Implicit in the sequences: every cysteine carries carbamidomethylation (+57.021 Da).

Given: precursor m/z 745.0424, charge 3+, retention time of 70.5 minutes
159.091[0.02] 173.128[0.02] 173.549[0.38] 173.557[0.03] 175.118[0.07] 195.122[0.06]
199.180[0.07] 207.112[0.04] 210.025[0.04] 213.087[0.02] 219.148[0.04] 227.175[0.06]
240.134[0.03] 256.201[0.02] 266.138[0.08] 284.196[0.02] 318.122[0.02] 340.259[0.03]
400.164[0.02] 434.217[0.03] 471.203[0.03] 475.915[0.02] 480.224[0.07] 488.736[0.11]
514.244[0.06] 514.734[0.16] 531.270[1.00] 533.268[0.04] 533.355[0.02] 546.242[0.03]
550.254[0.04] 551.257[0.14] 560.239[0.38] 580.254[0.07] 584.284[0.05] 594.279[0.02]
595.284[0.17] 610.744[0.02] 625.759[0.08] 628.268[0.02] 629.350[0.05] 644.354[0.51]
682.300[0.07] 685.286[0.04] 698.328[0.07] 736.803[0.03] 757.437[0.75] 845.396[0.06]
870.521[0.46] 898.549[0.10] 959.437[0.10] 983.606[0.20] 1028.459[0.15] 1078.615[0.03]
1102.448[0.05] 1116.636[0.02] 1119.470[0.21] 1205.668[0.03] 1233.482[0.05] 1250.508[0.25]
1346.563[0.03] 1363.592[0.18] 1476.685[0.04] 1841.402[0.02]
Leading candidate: APAACLNFNCMLILLPVCR [98%]
PTMs: only the fixed ones | Molecular formula: C97H161N27O25S4 | Monoisotopic mass: 2232.1040 Da | Intensity explained: 63% | Bond coverage: 14 of 18 | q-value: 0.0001 | Protein's organism: Mus musculus | Order not fixed by the main ion series: A1-A3, A4-C5, V17-C18
Fragment annotation:
ion	m/z
y1	175.12
internal LI-CO	199.18
internal LI	227.18
b3	240.13
y4^2+	266.14
y2-NH3	318.12
internal LIL	340.26
internal PAAC	400.16
y3	434.22
b5	471.20
y4-NH3	514.24
y4	531.27
b6	584.28
y5	644.35
b7	698.33
y6	757.44
b8	845.40
y7	870.52
b9	959.44
y8	983.61
b10-NH3	1102.45
b10	1119.47
b11-NH3	1233.48
b11	1250.51
b12-NH3	1346.56
b12	1363.59
b13	1476.69

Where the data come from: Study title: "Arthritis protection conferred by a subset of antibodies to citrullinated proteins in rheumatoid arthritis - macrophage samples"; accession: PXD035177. The sample originates from Mus musculus. The sample: material: macrophage protein extract; treatment: LPS stimulation overnight; dose: 500 ng/ml LPS; extract: immunoprecipitation with biotinylated monoclonal antibody. Proteins were proteolysed with trypsin. The spectra come from Orbitrap Fusion Lumos, and fragmentation was by HCD.